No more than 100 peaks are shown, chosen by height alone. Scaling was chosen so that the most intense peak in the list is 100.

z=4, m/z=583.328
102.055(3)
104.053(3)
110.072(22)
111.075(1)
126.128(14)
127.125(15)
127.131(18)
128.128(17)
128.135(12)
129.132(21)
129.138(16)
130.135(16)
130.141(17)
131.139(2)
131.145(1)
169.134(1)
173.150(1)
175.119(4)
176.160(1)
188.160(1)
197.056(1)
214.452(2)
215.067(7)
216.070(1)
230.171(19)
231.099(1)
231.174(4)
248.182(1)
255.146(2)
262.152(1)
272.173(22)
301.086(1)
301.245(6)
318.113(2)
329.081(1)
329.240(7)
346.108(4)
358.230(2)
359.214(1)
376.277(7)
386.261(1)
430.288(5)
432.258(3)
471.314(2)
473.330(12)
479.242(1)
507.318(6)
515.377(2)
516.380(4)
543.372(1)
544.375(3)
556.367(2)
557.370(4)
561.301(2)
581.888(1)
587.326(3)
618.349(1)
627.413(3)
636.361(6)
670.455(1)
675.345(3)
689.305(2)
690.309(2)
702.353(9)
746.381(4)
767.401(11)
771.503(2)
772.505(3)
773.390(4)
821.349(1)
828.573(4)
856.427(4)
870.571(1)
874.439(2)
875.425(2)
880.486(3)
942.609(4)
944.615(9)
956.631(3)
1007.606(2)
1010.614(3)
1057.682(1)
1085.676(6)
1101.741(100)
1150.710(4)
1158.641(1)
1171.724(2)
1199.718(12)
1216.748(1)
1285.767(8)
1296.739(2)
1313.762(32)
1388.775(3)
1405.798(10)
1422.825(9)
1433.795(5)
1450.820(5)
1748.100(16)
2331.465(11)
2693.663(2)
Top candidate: (tmt)-QLK(tmt)QENNHLMEMK(tmt)
Conf.: 0.99
Elemental formula: C92[13C]12H175N24[15N]3O28S2
Calculated mass: 2329.2855 Da
Explained intensity: 50%
Protein match: Rho-associated protein kinase 2 (ROCK2, O75116)
Species: Homo sapiens
Observed mass: 2329.283 Da
Peak annotations:
376.28 y1
507.32 y2
636.36 y3
767.40 y4
880.49 y5
358.23 b1
471.31 b2
828.57 b3
956.63 b4
1085.68 b5
1199.72 b6
1313.76 b7
1450.82 b8
618.35 y3-18
1296.74 b7-17
1433.80 b8-17
1057.68 a5
1171.72 a6
1285.77 a7
1422.83 a8
102.06 imm E
104.05 imm M
110.07 imm H
230.17 whole tag
126.13 reporter ion
127.13 reporter ion
127.13 reporter ion
128.13 reporter ion
128.14 reporter ion
129.13 reporter ion
129.14 reporter ion
130.14 reporter ion
130.14 reporter ion
131.14 reporter ion
131.15 reporter ion
111.08 imm H+i
231.17 whole tag+i

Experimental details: This sample is of Homo sapiens origin. The sample: strain: iPSC line with NKX2-1 GFP and SFTPC tdTomato reporters; material: iPSC-derived alveolar epithelial type 2 cells; genotype: doxycycline-inducible KRAS G12D in AAVS1; extract: whole proteome; tmt mix: doxycycline vs vehicle. Digestion enzyme: trypsin. What were the spectra measured on? Q Exactive HF-X. Charge deconvolution was applied to those fragments whose charge was readable.